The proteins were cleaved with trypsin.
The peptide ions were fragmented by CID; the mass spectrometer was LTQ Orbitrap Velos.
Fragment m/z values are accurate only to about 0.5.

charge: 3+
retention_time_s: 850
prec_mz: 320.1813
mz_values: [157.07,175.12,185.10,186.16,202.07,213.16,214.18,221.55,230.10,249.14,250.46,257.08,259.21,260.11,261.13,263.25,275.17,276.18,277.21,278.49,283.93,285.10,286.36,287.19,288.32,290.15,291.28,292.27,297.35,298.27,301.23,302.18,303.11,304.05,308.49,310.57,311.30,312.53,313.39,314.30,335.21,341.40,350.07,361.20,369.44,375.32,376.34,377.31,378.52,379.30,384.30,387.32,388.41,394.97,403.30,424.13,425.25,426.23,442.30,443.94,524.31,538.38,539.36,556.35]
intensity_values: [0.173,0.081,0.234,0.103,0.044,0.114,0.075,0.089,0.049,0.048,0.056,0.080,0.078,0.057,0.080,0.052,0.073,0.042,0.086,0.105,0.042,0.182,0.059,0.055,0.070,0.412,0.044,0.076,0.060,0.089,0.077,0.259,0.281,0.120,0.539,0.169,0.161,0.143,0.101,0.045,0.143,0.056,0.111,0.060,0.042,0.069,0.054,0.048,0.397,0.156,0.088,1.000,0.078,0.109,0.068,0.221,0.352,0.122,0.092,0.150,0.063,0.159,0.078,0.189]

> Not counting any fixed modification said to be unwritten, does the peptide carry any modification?
The answer is no.

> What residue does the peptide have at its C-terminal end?
R, that is, arginine.

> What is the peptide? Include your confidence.
KALENIDR (0.90)

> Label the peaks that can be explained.
290.15 y2
556.35 b5
157.07 y1-H2O or b3^2
335.21 b6^2
442.30 b4
221.55 b4^2
175.12 y1
403.30 y3

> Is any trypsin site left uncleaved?
The chain stayed uncut after K1, which makes 1.

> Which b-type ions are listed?
b4, b5 and b6.

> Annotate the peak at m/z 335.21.
m/z 335.21 is identified as b6^2, representing the first 6 residues (KALENI), charge 2+.

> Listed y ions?
y1, y2 and y3.